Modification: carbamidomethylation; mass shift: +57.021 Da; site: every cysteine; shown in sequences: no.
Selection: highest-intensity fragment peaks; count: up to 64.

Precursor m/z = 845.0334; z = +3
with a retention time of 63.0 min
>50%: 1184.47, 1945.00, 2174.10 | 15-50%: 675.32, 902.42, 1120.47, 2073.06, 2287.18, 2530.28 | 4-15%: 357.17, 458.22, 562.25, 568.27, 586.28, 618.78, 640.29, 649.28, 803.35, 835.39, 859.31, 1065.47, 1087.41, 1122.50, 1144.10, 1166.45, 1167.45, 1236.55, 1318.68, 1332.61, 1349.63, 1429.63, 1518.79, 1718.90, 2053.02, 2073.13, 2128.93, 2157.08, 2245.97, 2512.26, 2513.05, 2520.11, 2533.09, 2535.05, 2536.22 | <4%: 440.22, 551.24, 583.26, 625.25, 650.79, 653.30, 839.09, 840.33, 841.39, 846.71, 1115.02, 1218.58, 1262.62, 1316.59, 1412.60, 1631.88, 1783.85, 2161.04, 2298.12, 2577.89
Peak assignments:
mz,ion
583.26,b5
618.78,b11^2+
640.29,b6
649.28,y11^2+
675.32,b12^2+
803.35,b7
859.31,y7
902.42,b8
1065.47,b9
1087.41,y9
1120.47,y10-64
1122.50,b10
1166.45,y10-18
1167.45,y10-17
1184.47,y10
1236.55,b11
1332.61,b12-17
1349.63,b12
2533.09,precursor
ID: MHSINGYVYGNLPDLSM(ox)CM(ox)GNK (secure)
Molecular formula: C106H165N29O35S4 | Mass error: -4.8 ppm | Intensity explained: 40% | Bonds covered: 10 of 21 | Order taken from the database: M1-N5, D14-L15, S16-K22

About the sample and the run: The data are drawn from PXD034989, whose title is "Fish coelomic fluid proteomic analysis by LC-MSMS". Digestion was done with trypsin. Spectra from timsTOF Pro.